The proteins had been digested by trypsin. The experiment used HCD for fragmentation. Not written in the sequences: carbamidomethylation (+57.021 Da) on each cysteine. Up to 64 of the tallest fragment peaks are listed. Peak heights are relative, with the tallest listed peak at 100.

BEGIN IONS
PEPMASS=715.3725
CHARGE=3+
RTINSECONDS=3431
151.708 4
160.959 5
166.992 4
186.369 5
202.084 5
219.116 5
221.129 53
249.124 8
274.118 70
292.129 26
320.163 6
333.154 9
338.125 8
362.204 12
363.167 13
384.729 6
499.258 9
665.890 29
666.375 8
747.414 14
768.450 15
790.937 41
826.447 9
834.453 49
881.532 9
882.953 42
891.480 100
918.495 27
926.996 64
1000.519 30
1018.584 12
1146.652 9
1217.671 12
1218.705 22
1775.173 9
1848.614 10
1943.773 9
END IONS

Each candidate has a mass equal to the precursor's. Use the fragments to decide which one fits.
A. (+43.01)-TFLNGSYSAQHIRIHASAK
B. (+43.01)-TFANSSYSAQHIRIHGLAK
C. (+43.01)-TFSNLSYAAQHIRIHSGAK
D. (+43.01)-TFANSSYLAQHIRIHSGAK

D - (+43.01)-TFANSSYLAQHIRIHSGAK.

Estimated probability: 0.99
Interpreted peaks:
| m/z | ion |
|---|---|
| 202.08 | int. NS |
| 274.12 | b2-H2O |
| 292.13 | b2 |
| 333.15 | int. FAN |
| 362.20 | y4 |
| 363.17 | b3 |
| 384.73 | y7 2+ |
| 499.26 | y5 |
| 665.89 | y12 2+ |
| 747.41 | y13 2+ |
| 768.45 | y7 |
| 790.94 | y14 2+ |
| 834.45 | y15 2+ |
| 881.53 | y8 |
| 882.95 | b15-H2O 2+ |
| 891.48 | y16 2+ |
| 918.50 | y17-NH3 2+ |
| 927.00 | y17 2+ |
| 1000.52 | y18 2+ |
| 1018.58 | y9 |
| 1146.65 | y10 |
| 1217.67 | y11 |